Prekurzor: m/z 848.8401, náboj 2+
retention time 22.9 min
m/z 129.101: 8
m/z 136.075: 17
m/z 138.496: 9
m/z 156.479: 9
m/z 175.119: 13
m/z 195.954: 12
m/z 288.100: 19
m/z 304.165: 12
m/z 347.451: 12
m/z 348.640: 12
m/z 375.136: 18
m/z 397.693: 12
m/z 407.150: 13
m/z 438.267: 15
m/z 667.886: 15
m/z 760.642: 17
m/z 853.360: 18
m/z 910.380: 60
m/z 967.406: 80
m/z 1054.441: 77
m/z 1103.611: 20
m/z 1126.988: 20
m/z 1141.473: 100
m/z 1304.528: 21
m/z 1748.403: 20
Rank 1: SSMSYSSGGGGGGTMSMR, probability 0.90
PTMs: none | Chemical formula: C64H105N21O27S3 | Mass error: +0.3 ppm | Intensity explained: 67% | Organism: Salmo salar
Peak labels: y1 = 175.119, y9 = 853.360, y10 = 910.380, y11 = 967.406, y12 = 1054.441, y13 = 1141.473, y14 = 1304.528, b3-H2O = 288.100, b4-H2O = 375.136, immonium Y = 136.075

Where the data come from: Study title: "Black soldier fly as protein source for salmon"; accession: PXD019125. The biological material was derived from Salmo salar. Experimental condition: material: skin mucus; time: 7 weeks of feeding. Enzymatic digestion was performed using trypsin. Instrument used: Q Exactive. Fragmentation used: HCD.